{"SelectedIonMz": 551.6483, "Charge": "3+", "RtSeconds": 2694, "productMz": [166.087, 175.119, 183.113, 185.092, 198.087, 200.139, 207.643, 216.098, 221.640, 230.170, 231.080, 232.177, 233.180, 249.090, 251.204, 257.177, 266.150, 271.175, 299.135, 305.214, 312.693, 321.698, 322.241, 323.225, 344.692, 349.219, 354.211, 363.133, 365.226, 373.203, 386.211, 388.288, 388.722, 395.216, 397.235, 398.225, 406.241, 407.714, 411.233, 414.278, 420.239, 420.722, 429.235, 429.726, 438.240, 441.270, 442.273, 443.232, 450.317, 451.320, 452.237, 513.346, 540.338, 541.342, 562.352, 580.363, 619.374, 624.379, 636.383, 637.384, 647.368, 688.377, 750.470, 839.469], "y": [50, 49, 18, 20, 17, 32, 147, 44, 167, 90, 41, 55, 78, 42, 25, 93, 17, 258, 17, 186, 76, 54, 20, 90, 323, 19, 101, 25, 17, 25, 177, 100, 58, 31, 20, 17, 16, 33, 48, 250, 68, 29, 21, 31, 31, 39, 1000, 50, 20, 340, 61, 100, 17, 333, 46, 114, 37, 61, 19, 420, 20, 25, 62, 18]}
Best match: [TMTpro]-HVM[Oxidation]TNLGEK[TMTpro], confident
Modifications: a TMTpro tag on the N-terminus, oxidation on M3 and a TMTpro tag on K9
Mass error: +1.1 ppm
Intensity explained: 72%
Backbone bonds with an ion: 8 of 8
Residues whose order the peaks leave open: none
Ions assigned: 451.320 = y1, 580.363 = y2, 637.384 = y3, 750.470 = y4, 442.273 = b1, 221.640 = b1++, 541.342 = b2, 271.175 = b2++, 688.377 = b3, 344.692 = b3++, 395.216 = b4++, 452.237 = b5++, 562.352 = y2-H2O, 619.374 = y3-H2O, 624.379 = b3-CH4SO, 386.211 = b4-H2O++, 839.469 = b5-CH4SO, 443.232 = b5-H2O++, 414.278 = a1, 513.346 = a2, 198.087 = int(TN-H2O), 216.098 = int(TN), 231.080 = int(M[Oxidation]T-H2O), 249.090 = int(M[Oxidation]T), 363.133 = int(M[Oxidation]TN), 305.214 = whole tag

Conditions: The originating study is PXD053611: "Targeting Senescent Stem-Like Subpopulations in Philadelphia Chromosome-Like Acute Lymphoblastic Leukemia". Species: Mus musculus. Sample conditions: run type: fraction series; material: leukemia cells from xenograft; health: CRLF2-rearranged Ph-like B-cell acute lymphoblastic leukemia; treatment: ruxolitinib in vivo; extract: TiO2 phosphopeptide enrichment; mixed channels: ruxolitinib 0, 3, 7, 28, 56 days in two xenograft models; fraction: 18. Proteolysis: trypsin. MS/MS on Q Exactive HF, fragmentation by HCD.